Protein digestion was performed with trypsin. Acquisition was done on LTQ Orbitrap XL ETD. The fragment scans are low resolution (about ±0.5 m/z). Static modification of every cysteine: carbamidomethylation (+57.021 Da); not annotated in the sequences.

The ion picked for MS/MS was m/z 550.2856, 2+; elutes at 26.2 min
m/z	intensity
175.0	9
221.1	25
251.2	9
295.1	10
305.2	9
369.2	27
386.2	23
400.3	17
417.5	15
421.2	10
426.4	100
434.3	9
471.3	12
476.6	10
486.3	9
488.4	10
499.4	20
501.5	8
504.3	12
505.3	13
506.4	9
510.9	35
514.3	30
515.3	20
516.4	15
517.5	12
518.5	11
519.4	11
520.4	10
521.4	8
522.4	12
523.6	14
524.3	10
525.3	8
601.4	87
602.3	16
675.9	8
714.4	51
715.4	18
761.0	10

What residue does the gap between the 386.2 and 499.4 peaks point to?
The step is 113.2; leucine or isoleucine (L/I) has residue mass 113.1 and matches it.

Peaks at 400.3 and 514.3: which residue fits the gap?
The residue matching the gap of 114.0 is asparagine (N), residue mass 114.0.

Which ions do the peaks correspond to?
175.0 y1+ +R, 400.3 y3+ +PQ, 514.3 y4+ +N, 601.4 y5+ +S, 714.4 y6+ +L, 426.4 y7++ +H, 386.2 b3+ +FTH, 499.4 b4+ +L, 221.1 a2+, 471.3 a4+, 602.3 y5+ isotope, 715.4 y6+ isotope

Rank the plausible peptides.
FTHLSNPQR - confident

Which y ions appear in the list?
y1, y3, y4, y5, y6 and y7.

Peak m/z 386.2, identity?
m/z 386.2 is assigned as b3+, that is, the first 3 residues (FTH), charge 1+.

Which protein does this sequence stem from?
Kinetoplast-associated protein 3 (C3747_120g117, A0A2V2WCT0), residues 80 to 88 (not unique: other genes encoding it, 2).